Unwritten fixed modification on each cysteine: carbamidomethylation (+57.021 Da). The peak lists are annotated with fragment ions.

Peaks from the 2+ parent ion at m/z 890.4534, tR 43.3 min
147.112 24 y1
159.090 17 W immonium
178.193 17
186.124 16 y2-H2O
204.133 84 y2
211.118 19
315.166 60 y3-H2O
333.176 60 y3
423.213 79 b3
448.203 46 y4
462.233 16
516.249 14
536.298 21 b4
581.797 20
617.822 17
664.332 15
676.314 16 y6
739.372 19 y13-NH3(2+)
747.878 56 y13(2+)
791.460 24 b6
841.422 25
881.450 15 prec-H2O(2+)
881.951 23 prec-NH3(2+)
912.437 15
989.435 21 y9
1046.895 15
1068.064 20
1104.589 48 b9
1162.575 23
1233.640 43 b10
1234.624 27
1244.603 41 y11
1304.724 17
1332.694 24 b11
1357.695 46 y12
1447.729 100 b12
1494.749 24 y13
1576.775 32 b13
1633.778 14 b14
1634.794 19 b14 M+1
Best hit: VWHLVRPTDEVDEGK
Match probability: 99%
Mods: none; Molecular formula: C79H122N22O25; Theoretical neutral mass: 1778.8951 Da; Precursor mass error: -1.6 ppm; Explained intensity: 79%; Protein match: Plexin-B2 (PLXNB2, O15031); Protein positions: 1588-1602; Order taken from the database: V1-W2, V5-R6, P7-D9

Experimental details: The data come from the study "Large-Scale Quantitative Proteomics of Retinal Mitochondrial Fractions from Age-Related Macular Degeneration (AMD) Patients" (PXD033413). Organism of origin: Homo sapiens. The sample: material: retinal pigment epithelium, organelle-enriched fraction; clinical group: early AMD (Minnesota Grading System stage 2). The protease here was trypsin. Mass spectrometer: Orbitrap Fusion Lumos.